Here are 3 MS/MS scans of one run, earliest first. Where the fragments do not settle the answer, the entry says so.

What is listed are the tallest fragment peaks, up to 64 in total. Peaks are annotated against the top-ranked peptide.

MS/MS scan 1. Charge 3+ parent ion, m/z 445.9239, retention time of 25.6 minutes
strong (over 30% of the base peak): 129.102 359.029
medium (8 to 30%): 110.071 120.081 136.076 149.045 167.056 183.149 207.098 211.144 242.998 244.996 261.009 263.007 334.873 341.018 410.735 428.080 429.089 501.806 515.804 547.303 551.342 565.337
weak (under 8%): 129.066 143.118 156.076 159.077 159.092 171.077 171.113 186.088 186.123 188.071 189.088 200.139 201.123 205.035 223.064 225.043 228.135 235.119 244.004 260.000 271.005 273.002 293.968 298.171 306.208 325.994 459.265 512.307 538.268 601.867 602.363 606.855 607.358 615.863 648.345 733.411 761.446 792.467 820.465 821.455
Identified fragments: y2 +TS at 207.098 | b3++ +RLM at 201.123 | b7 at 820.465 | b7++ at 410.735 | b8++ +P at 459.265 | b9++ +L at 515.804 | b10++ +V at 565.337 | b11++ +T at 615.863 | y2-H2O at 189.088 | b11-H2O++ at 606.855 | b11-NH3++ at 607.358 | a7 at 792.467 | immonium H at 110.071
Top candidate: RLMGKPHPLVTS (95%)
Matched intensity: 20% | Observed mass: 1334.750 Da

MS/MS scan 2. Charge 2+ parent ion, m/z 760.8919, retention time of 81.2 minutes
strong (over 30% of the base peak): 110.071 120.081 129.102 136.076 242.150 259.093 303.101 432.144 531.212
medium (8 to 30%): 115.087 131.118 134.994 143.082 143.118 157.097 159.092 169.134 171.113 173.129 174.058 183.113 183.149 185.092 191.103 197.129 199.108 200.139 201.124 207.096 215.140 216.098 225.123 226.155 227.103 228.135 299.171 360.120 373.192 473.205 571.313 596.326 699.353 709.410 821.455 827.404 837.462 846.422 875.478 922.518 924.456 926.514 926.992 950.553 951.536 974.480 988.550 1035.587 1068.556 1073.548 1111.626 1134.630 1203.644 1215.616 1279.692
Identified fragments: y2 +TS at 207.096 | b2 +AA at 143.082 | b3 +V at 242.150 | b4 +G at 299.171 | b11 at 1068.556 | b12 +F at 1215.616 | a2 at 115.087 | immonium H at 110.071 | immonium F at 120.081
Top candidate: AAVGAVDFSHLFVTS (40%)
Observed mass: 1519.769 Da

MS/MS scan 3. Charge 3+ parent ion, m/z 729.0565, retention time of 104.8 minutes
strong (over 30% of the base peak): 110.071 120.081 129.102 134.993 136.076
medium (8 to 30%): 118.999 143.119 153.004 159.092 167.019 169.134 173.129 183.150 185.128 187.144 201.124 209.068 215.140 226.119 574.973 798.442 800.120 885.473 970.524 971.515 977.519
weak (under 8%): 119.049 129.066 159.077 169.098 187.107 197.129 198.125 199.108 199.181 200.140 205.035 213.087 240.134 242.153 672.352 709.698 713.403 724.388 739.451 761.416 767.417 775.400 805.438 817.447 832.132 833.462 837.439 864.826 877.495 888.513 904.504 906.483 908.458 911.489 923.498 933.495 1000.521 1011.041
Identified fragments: no ion series assigned
Top candidate: unknown
Observed mass: 2184.148 Da

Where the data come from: Species in the dataset: Escherichia coli and Homo sapiens. Recorded for this sample: strain: A549; material: cells. Enzyme: none (no digestion step). Instrument used: Orbitrap Exploris 480. Fragmentation used: HCD.